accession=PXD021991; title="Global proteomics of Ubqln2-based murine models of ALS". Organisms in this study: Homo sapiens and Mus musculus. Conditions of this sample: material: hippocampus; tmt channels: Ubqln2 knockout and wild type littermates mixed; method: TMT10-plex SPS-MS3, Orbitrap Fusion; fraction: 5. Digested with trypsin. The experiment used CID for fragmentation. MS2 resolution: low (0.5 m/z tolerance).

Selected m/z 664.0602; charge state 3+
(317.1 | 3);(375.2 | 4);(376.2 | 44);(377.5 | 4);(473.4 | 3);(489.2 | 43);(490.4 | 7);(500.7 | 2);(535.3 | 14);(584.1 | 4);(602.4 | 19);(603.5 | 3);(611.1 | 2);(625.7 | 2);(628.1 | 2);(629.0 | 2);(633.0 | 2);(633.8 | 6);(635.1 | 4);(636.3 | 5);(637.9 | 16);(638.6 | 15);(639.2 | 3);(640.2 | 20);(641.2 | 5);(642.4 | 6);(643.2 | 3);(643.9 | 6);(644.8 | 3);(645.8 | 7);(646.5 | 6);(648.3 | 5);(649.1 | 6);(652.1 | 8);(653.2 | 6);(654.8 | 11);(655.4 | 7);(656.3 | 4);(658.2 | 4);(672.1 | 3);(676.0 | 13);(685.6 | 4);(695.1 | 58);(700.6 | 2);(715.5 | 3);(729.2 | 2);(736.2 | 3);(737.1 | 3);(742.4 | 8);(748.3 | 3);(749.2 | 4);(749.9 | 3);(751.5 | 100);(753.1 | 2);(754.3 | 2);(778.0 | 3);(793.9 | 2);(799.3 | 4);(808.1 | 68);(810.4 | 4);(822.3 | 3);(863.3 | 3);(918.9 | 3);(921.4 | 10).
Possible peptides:
#1 (tmt)-SPPEPPSPQEILIK(tmt) (99%)
PTMs: a TMT 6/10/11-plex tag on the N-terminus and a TMT 6/10/11-plex tag on K14 | Calculated monoisotopic mass: 1989.1552 Da | Error: +1.8 ppm | Intensity explained: 68% | Bonds covered: 7 of 13 | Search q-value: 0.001 | Order taken from the database: P2-E4, P5-S7, P8-E10
Annotated peaks: {"b12^2": 751.5, "b13^2": 808.1, "b11^2": 695.1, "y1": 376.2, "y2": 489.2, "b4": 640.2, "y3": 602.4, "b10^2": 638.6, "y7^2": 535.3, "y10^2": 676.0, "b7": 921.4, "y2 isotope": 490.4, "b4 isotope": 641.2, "y4": 715.5, "y3 isotope": 603.5, "b1": 317.1}